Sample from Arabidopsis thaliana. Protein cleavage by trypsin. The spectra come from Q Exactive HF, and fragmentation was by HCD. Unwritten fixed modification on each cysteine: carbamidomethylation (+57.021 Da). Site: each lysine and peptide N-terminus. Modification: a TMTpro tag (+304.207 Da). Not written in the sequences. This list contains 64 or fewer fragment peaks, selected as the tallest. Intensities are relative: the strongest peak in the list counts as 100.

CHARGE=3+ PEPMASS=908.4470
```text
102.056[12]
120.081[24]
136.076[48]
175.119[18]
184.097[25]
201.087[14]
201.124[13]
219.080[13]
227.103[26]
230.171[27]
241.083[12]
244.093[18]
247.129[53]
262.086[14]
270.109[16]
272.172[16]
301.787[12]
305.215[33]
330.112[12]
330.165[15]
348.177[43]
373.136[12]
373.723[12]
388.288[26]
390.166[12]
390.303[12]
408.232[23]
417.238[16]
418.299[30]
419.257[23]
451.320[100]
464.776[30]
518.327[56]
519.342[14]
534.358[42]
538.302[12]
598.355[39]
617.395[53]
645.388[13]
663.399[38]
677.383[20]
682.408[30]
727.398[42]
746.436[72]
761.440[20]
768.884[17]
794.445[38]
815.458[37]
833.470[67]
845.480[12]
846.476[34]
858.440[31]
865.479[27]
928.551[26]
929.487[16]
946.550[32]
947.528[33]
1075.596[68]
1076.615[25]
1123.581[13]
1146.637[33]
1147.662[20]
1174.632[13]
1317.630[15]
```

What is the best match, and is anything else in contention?
NVVESLEAM[+15.9949]NEEEAMEM[+15.9949]K
Posterior probability: 90%

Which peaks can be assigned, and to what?
102.056 Imm-E, 305.215 whole tag, 330.165 internal ESL, 373.136 internal NEE, 419.257 b1, 451.320 y1, 518.327 b2, 534.358 y2-CH4SO, 598.355 y2, 617.395 b3, 663.399 y3-CH4SO, 727.398 y3, 746.436 b4, 794.445 y4-CH4SO, 815.458 b5-H2O, 833.470 b5, 858.440 y4, 865.479 y5-CH4SO, 928.551 b6-H2O, 946.550 b6, 1075.596 b7, 1146.637 b8